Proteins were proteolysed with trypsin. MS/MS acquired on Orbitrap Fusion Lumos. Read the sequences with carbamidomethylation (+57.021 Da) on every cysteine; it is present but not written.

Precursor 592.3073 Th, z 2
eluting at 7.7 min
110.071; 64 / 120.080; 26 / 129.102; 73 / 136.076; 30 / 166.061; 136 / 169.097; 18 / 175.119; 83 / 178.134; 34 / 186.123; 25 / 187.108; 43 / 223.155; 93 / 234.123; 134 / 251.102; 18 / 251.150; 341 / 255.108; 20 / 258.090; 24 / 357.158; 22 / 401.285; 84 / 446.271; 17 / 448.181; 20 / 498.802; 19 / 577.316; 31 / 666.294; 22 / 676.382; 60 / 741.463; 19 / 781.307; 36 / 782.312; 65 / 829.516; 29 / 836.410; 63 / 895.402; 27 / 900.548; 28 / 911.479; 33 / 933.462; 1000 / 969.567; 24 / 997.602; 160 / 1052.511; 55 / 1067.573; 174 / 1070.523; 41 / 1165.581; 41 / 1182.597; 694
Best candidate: LHPCVMASLR (99%)
Modifications: only the fixed ones | Precursor error: -0.1 ppm | Bonds covered: 7 of 9 | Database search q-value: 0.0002 | Precursor neutral mass: 1182.600 Da | Order not shown by the fragments: A7-L9
Ions assigned:
mz,ion
110.07,H immonium
175.12,y1
223.16,a2
251.15,b2
258.09,internal PC
357.16,internal PCV
446.27,y4
577.32,y5
676.38,y6
836.41,y7
933.46,y8
1052.51,y9-H2O
1070.52,y9